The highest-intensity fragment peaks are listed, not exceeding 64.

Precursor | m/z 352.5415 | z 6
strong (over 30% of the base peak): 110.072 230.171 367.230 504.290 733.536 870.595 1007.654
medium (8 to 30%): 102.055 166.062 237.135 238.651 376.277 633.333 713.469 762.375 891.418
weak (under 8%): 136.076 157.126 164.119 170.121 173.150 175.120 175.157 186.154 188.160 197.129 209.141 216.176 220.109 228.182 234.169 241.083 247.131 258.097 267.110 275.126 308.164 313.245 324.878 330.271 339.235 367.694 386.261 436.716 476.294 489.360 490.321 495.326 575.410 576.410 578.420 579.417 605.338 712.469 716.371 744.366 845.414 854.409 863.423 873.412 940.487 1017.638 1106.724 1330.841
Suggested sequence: [+229.1629]-HHEEEIVHHK[+229.1629]K[+229.1629] (confidence 99%)
PTMs: a TMT 6/10/11-plex tag on the N-terminus, a TMT 6/10/11-plex tag on K10 and a TMT 6/10/11-plex tag on K11
Elemental formula: C86[13C]12H155N24[15N]3O24
Explained intensity: 81%
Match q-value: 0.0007
Source protein: ATPase inhibitor, mitochondrial (ATP5IF1, Q9UII2)
Measured neutral mass: 2109.205 Da
Stretches of unproven order: none
Matched peaks:
376.277 → y1
733.536 → y2
870.595 → y3
1007.654 → y4
1106.724 → y5
367.230 → b1
504.290 → b2
633.333 → b3
762.375 → b4
891.418 → b5
1330.841 → y7-H2O
308.164 → b3-H2O²⁺
744.366 → b4-H2O
873.412 → b5-H2O
339.235 → a1
476.294 → a2
605.338 → a3
863.423 → a5
209.141 → internal-VH-CO
237.135 → internal-VH
247.131 → internal-HH-CO
267.110 → internal-HE
275.126 → internal-HH
495.326 → internal-HK[+229.1629]
102.055 → imm(E)
110.072 → imm(H)
230.171 → whole tag

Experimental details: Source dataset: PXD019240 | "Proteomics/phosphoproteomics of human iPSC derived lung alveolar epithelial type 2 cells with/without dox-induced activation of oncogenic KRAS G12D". Source species: Homo sapiens. Sample details: strain: iPSC line with NKX2-1 GFP and SFTPC tdTomato reporters; material: iPSC-derived alveolar epithelial type 2 cells; genotype: doxycycline-inducible KRAS G12D in AAVS1; extract: whole proteome; tmt mix: doxycycline vs vehicle. Proteins were subjected to digestion with trypsin. The measurements were made on Q Exactive HF-X. Multiply charged fragments may be listed at their singly charged m/z, since the data were charge-deconvoluted.